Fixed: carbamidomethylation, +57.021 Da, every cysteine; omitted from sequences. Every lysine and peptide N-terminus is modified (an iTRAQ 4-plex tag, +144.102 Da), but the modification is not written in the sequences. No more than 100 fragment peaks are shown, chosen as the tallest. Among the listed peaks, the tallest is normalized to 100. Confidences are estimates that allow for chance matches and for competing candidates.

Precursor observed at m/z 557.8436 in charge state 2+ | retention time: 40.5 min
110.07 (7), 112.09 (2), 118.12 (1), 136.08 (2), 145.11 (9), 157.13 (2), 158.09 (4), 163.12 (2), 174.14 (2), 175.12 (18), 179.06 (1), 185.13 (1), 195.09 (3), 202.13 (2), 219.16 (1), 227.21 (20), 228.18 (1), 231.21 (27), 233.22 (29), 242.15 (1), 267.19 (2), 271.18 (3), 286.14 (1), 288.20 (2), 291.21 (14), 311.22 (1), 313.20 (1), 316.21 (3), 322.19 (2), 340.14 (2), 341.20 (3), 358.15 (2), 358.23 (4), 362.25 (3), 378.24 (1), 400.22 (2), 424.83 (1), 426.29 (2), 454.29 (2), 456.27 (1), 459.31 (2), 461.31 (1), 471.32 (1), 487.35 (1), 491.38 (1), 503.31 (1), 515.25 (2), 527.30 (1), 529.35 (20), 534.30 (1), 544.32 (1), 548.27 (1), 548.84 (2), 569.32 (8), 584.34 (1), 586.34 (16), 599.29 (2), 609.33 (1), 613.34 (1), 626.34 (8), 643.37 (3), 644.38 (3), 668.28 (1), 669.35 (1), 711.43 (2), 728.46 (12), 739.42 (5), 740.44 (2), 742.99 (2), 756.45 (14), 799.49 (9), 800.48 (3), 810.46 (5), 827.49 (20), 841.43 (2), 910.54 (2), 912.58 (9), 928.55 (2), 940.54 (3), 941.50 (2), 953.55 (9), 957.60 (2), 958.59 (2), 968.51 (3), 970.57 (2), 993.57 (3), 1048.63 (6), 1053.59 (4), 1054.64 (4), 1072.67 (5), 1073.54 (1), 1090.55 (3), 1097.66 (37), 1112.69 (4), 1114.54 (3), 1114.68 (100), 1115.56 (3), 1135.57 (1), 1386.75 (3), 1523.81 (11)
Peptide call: GRLDGLAIR (almost certain)
Monoisotopic mass: 1113.6740 Da
Precursor mass error: -1.2 ppm
Backbone bonds with an ion: 8 of 8
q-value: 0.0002
Order not fixed by the main ion series: none
Interpreted peaks:
175.12 → y1
288.20 → y2
529.35 → y5
202.13 → b1
358.23 → b2
471.32 → b3
586.34 → b4
643.37 → b5
322.19 → b5++
756.45 → b6
827.49 → b7
158.09 → y1-NH3
271.18 → y2-NH3
740.44 → y7-NH3
341.20 → b2-NH3
454.29 → b3-NH3
569.32 → b4-NH3
626.34 → b5-NH3
739.42 → b6-NH3
810.46 → b7-NH3
174.14 → a1
728.46 → a6
799.49 → a7
548.84 → prec-H2O++
1114.68 → prec
242.15 → internal GLA
286.14 → internal LDG
112.09 → immonium R-NH3
145.11 → whole tag

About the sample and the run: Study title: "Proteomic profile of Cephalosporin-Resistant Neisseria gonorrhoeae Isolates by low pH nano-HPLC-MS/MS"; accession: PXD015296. The sample under study is from Neisseria gonorrhoeae. The study compares the whole-cell proteomes of three extended-spectrum cephalosporin-resistant Neisseria gonorrhoeae clinical isolates with the susceptible reference strain ATCC 49226 to explore resistance mechanisms. All four strains were labelled with iTRAQ 4plex, mixed, and fractionated by high-pH reversed-phase chromatography before low-pH nano-LC-MS/MS. Sample details: material: cells; medium: GC agar; time: 20 h growth; extract: whole-cell lysate, tryptic peptides; itraq channels: reference strain ATCC 49226 (114) and three cephalosporin-resistant clinical isolates (115, 116, 117). Protease for the digest: trypsin. The instrument in this experiment was Q Exactive.